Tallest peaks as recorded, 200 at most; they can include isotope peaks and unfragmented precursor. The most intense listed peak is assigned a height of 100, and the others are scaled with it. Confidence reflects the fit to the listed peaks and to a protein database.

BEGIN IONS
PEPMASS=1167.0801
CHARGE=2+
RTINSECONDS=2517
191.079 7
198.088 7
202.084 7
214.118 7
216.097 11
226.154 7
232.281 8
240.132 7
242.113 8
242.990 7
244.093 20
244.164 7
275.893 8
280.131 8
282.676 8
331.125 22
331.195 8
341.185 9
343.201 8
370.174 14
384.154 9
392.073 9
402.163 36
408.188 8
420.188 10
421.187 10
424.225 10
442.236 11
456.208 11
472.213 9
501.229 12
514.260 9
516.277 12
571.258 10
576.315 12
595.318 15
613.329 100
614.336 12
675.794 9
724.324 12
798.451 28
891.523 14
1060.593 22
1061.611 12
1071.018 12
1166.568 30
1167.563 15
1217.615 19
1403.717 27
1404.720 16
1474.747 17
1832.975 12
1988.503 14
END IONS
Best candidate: ASQDVSTAVAWYQQK(+57.02)PGQSPK (90%)
Chemical formula: C102H157N29O34
Calculated monoisotopic mass: 2332.1448 Da
Explained intensity: 57%
Bond coverage: 10 of 20
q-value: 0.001
Observed mass: 2332.146 Da
Order taken from the database: A1-D4, S6-V9, Y12-Q14, G17-Q18, P20-K21
Fragment matches: 244.164 y_2; 331.195 y_3; 516.277 y_5; 613.329 y_6; 798.451 y_7; 1217.615 y_10; 1403.717 y_11; 1474.747 y_12; 402.163 b_4; 501.229 b_5; 226.154 y_2-H2O; 442.236 y_4-NH3; 595.318 y_6-H2O; 384.154 b_4-H2O; 198.088 internal SQ-H2O; 216.097 internal SQ; 244.093 internal QD; 331.125 internal SQD; 370.174 internal PGQS; 420.188 internal YQQ; 421.187 internal AWY; 614.336 y_6 iso1; 1404.720 y_11 iso1

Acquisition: Protein cleavage by trypsin. Instrument = Q Exactive; fragmentation = HCD.